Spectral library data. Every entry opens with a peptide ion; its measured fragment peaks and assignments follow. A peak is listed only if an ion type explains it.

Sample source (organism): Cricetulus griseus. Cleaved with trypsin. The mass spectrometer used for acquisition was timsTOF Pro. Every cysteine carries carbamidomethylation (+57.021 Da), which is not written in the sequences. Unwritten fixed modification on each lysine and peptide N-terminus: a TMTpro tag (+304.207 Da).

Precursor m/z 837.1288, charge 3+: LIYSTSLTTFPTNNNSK
(120.082 40) <F immonium>;
(136.077 91) <Y immonium>;
(305.211 7) <cleaved tag>;
(427.193 5) <int PTNN>;
(451.318 12) <y1>;
(503.389 3) <a2>;
(531.379 42) <b2>;
(538.350 22) <y2>;
(652.394 19) <y3>;
(666.440 2) <a3>;
(694.442 51) <b3>;
(749.408 4) <y4-NH3>;
(763.466 11) <b4-H2O>;
(766.434 19) <y4>;
(781.473 26) <b4>;
(854.532 2) <a5>;
(863.465 8) <y5-NH3>;
(864.513 25) <b5-H2O>;
(880.482 13) <y5>;
(882.519 26) <b5>;
(951.545 60) <b6-H2O>;
(963.501 4) <y6-H2O>;
(964.501 6) <y6-NH3>;
(969.556 39) <b6>;
(981.532 19) <y6>;
(1054.643 2) <a7>;
(1060.566 6) <y7-H2O>;
(1061.551 19) <y7-NH3>;
(1064.623 8) <b7-H2O>;
(1078.578 100) <y7>;
(1082.644 16) <b7>;
(1165.691 12) <b8-H2O>;
(1183.687 23) <b8>;
(1208.604 6) <y8-NH3>;
(1225.652 13) <y8>;
(1266.732 10) <b9-H2O>;
(1413.777 3) <b10-H2O>
ID confidence: almost certain